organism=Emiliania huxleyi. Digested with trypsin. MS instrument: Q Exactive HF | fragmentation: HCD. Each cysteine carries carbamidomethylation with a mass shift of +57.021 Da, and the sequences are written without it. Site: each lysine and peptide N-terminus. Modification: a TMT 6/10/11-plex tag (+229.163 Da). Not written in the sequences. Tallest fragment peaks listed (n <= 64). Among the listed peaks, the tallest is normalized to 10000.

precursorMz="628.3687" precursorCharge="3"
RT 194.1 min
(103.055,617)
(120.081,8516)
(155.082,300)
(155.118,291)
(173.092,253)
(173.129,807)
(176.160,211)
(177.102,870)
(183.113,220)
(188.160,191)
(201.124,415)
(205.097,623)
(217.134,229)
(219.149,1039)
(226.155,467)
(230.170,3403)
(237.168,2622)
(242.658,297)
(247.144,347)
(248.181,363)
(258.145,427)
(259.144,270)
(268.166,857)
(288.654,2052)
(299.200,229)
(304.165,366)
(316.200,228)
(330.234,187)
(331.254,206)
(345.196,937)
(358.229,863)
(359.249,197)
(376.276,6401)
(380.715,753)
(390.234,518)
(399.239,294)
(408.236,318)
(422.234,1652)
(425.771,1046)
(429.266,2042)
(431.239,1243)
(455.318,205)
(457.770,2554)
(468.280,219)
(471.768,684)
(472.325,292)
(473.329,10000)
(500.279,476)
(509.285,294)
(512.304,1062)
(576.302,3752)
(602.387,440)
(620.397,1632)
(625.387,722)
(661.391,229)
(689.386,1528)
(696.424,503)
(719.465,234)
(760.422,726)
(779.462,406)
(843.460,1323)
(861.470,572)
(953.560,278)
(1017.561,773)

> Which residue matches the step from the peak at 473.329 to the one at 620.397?
For a gap of 147.068, the match is phenylalanine (F), with residue mass 147.068.

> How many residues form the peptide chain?
13 residues.

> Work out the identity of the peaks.
120.081: F immonium
155.082: internal AT-H2O
173.092: internal AT
173.129: internal TV-CO
177.102: internal GF-CO
183.113: internal TV-H2O
201.124: internal TV
205.097: internal GF
219.149: internal FV-CO
230.170: tag ion
237.168: y2++
247.144: internal FV
258.145: internal TVG
304.165: internal VGF
330.234: a1+
358.229: b1+
359.249: y1-NH3+
376.276: y1+
429.266: b2+
455.318: y2-H2O+
473.329: y2+
512.304: b3-CH4SO+
576.302: b3+
602.387: y3-H2O+
620.397: y3+
625.387: b4-CH4SO+
661.391: a4+
689.386: b4+
696.424: b5-CH4SO+
719.465: y4+
760.422: b5+
843.460: b6-H2O+
861.470: b6+
953.560: b8-CH4SO+
1017.561: b8+

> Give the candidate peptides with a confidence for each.
QAM[+15.9949]LATVGFVFPK - confident